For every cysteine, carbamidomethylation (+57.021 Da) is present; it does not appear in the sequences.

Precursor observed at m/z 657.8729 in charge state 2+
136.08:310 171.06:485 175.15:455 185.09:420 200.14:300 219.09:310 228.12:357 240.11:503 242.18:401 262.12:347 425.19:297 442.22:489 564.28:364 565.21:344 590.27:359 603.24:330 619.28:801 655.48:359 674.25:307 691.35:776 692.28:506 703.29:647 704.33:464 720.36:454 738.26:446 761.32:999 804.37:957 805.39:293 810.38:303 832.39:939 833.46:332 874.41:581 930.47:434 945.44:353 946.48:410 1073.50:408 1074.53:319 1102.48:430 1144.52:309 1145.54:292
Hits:
1) LVANLITEAGASR | 99%
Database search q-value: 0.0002
Protein: Ribose-phosphate pyrophosphokinase (prs, Q118N3)
Location: 129-141
Taxon: Trichodesmium erythraeum
Order not shown by the fragments: L1-V2, A3-L5, E8-A11
Peaks accounted for: 175.15 y1+, 262.12 y2+, 590.27 y6+, 691.35 y7+, 804.37 y8+, 1102.48 y11+, 185.09 a2+, 805.39 y8+ isotope

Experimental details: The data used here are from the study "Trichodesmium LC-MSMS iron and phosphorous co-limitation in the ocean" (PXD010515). Sample source (organism): Trichodesmium erythraeum IMS101. Experimental condition: strain: IMS101. Digestion was done with trypsin. Data were collected on Orbitrap Fusion. MS2 resolution: low (0.5 m/z tolerance).